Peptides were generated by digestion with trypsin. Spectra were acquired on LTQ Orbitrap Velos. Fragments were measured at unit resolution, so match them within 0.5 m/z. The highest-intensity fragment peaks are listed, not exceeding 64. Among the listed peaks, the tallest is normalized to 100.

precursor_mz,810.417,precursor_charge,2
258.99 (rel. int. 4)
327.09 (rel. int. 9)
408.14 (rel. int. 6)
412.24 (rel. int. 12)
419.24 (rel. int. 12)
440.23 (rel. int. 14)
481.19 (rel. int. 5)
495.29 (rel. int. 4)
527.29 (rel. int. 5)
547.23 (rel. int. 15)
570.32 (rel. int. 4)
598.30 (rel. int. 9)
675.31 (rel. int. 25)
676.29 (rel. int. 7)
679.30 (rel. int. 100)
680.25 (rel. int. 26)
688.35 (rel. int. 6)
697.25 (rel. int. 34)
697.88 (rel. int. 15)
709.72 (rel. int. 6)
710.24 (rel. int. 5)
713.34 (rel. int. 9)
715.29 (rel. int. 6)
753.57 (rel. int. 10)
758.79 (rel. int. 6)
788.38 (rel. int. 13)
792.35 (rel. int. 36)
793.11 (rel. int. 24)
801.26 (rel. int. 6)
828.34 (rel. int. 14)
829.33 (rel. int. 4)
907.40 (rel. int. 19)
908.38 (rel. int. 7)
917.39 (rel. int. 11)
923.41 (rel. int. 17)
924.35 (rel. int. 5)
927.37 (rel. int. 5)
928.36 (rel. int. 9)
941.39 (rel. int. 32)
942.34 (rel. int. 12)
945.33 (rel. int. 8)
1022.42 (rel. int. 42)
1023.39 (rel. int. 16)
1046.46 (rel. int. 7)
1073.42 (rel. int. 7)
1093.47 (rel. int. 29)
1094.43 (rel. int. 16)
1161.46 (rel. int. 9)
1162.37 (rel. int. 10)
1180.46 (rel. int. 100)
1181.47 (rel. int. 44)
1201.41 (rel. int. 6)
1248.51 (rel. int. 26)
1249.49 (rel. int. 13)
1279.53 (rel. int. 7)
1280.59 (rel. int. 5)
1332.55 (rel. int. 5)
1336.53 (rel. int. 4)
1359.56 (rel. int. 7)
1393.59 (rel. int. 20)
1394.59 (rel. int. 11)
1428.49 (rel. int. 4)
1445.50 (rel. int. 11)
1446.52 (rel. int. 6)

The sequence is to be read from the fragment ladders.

Since the precursor at m/z 810.417 has charge 2+, its neutral mass is 1618.819 Da.

y ladder, read from the C-terminal end, beginning with water plus a proton (19.018):
y? 408.14: +389.12 = a stretch that the mass alone does not identify
y? 495.29: +87.15 = S
y? 679.30: +184.01 = a gap that fits A + L/I, or P + S (order open)
y? 792.35: +113.05 = L/I
y? 907.40: +115.05 = D
y? 1022.42: +115.02 = D
y? 1093.47: +71.05 = A
y? 1180.46: +86.99 = S
y? 1279.53: +99.07 = V
y? 1336.53: +57.00 = G
y? 1393.59: +57.06 = G
Taking the last y ion from MH+ leaves 226.24 = a gap that fits E + P, or L/I + L/I (order open)

b ions, from the N-terminus, starting at a proton (1.007):
b? 440.23: +439.22 = a stretch that the mass alone does not identify
b? 527.29: +87.06 = S
b? 598.30: +71.01 = A
b? 713.34: +115.04 = D
b? 828.34: +115.00 = D
b? 941.39: +113.05 = L/I
b? 1359.56: +418.17 = a stretch that the mass alone does not identify
Taking water and the last b ion from MH+ leaves 242.26 = a gap that fits E + L/I, or K/Q + N (order open)

Across the two ladders, b 1359.56 to the complement of y 408.14: 146.87 = F

Together the steps give (226.24 Da)GGVSADDL(184.01 Da)SF(242.26 Da), with each open stretch written as its mass. L = Leu or Ile.

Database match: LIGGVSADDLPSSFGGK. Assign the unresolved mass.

- LI: calculated 226.168, observed 226.24
- PS: calculated 184.085, observed 184.01
- GGK: calculated 242.138, observed 242.26
Calculated mass 1618.820 Da; observed 1618.819 Da.

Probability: 99%
Fragment assignments: y4 = 408.14; a5 = 412.24; b5 = 440.23; y5 = 495.29; b6 = 527.29; y11++ = 547.23; a7 = 570.32; b7 = 598.30; y7 = 679.30; y7 isotope = 680.25; y15-H2O++ = 688.35; y15++ = 697.25; b8 = 713.34; y8 = 792.35; p-H2O++ = 801.26; b9 = 828.34; b9 isotope = 829.33; y9 = 907.40; y9 isotope = 908.38; b10-H2O = 923.41; b10-H2O isotope = 924.35; b10 = 941.39; b10 isotope = 942.34; y10 = 1022.42; y10 isotope = 1023.39; y11 = 1093.47; y11 isotope = 1094.43; y12 = 1180.46; y12 isotope = 1181.47; y13 = 1279.53; y13 isotope = 1280.59; y14 = 1336.53; b14 = 1359.56; y15 = 1393.59; y15 isotope = 1394.59